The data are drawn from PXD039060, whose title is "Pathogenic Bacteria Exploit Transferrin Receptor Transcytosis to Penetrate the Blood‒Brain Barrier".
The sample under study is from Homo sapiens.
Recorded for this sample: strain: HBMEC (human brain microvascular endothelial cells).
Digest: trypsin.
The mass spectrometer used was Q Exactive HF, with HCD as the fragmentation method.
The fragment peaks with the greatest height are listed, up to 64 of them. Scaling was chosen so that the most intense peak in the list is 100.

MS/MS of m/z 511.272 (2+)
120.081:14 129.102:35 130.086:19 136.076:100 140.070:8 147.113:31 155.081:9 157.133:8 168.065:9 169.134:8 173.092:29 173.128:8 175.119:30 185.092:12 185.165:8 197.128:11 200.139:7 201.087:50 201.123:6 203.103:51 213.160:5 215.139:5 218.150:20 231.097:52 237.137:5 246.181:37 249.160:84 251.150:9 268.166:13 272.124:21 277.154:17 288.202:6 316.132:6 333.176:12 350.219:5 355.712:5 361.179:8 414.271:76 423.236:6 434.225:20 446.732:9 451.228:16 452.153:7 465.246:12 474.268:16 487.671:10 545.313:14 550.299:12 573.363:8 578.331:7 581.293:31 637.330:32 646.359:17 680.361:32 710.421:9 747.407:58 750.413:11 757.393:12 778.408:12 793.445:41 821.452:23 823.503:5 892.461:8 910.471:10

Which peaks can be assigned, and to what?
- y1, 175.119
- y4, 474.268
- y5, 637.330
- y6, 750.413
- y7, 821.452
- b2, 201.087
- b3, 272.124
- a2, 173.092
- Imm-Y, 136.076

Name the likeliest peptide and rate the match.
AEALYIADR [0.99]